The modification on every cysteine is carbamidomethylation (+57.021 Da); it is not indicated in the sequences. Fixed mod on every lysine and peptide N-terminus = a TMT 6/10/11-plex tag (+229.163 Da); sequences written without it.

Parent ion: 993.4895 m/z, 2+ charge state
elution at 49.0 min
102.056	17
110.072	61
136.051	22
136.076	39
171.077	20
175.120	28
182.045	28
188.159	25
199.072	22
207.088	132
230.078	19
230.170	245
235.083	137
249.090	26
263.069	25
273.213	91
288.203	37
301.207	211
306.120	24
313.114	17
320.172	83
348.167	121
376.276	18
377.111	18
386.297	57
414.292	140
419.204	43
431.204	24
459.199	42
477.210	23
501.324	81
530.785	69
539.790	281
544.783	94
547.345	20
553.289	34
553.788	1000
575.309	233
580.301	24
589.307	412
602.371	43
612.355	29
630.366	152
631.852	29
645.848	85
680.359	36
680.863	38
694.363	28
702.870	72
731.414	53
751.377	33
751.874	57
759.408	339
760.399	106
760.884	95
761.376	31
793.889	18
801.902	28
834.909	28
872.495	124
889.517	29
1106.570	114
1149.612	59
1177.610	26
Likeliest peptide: AISEELD(-18.01)HALNDM(+15.99)TSI (fairly confident)
Mods: dehydration on D7 and oxidation on M13 | Calculated mass: 1984.9615 Da | Share of listed intensity explained: 74% | Bond coverage: 10 of 15 | From protein: Tropomyosin alpha-1 chain (Tpm1, P58771) | Position in protein: 269-284 | Precursor neutral mass: 1984.964 Da | Order taken from the database: D7-H8, D12-I16
Labelled peaks: b1 at 301.207; b2 at 414.292; b3 at 501.324; b4 at 630.366; b5 at 759.408; b6 at 872.495; b8 at 1106.570; b8(2+) at 553.788; b9 at 1177.610; b9(2+) at 589.307; b10(2+) at 645.848; b11(2+) at 702.870; b4-H2O at 612.355; b8-H2O(2+) at 544.783; b9-H2O(2+) at 580.301; b11-NH3(2+) at 694.363; b12-H2O(2+) at 751.377; b12-NH3(2+) at 751.874; a1 at 273.213; a2 at 386.297; a4 at 602.371; a5 at 731.414; a9 at 1149.612; internal D(-18.01)H-CO at 207.088; internal ND at 230.078; internal D(-18.01)H at 235.083; internal M(+15.99)T at 249.090; internal DM(+15.99) at 263.069; internal D(-18.01)HA at 306.120; internal LD(-18.01)H at 348.167; internal NDM(+15.99) at 377.111; internal LD(-18.01)HA at 419.204; internal ELD(-18.01)H at 477.210; imm. E at 102.056; imm. H at 110.072; tag ion at 230.170

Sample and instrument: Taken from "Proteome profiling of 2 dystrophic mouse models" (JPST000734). The origin of the sample is Mus musculus. Sample details: strain: C57BL/6 background; material: tibialis anterior muscle; health: mixed: healthy and Duchenne muscular dystrophy models; time: 80 weeks of age; multiplexed genotypes: wild type, mdx, mdx52 (3 mice each); fraction: IEF fraction 09. Protein digestion was performed with trypsin. Note that the data were acquired on Q Exactive with HCD fragmentation.